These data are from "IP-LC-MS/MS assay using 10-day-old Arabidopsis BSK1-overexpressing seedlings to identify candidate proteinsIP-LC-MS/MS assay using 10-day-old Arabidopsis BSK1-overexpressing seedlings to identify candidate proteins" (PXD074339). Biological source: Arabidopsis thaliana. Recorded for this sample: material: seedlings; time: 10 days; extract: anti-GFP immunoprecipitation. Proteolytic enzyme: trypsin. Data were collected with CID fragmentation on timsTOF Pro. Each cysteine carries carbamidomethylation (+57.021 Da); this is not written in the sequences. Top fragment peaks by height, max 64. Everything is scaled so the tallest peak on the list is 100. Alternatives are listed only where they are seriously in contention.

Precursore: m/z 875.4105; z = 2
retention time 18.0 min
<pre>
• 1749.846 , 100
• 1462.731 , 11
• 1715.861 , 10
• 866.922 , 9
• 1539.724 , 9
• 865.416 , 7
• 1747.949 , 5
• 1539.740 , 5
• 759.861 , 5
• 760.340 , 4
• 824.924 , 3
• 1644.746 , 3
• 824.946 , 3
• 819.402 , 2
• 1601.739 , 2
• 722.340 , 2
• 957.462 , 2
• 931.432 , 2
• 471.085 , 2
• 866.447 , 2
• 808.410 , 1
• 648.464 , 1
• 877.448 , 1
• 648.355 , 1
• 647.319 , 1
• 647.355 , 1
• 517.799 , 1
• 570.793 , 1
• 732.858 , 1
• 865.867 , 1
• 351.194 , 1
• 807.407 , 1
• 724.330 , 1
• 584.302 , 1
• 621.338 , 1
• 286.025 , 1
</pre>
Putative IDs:
1. EGTPYVFHGDKQSER (confidence 60%)
Observed mass: 1748.806 Da
Fragment ions: {"1462.73": "y12", "819.40": "y7", "931.43": "b8", "647.36": "y5"}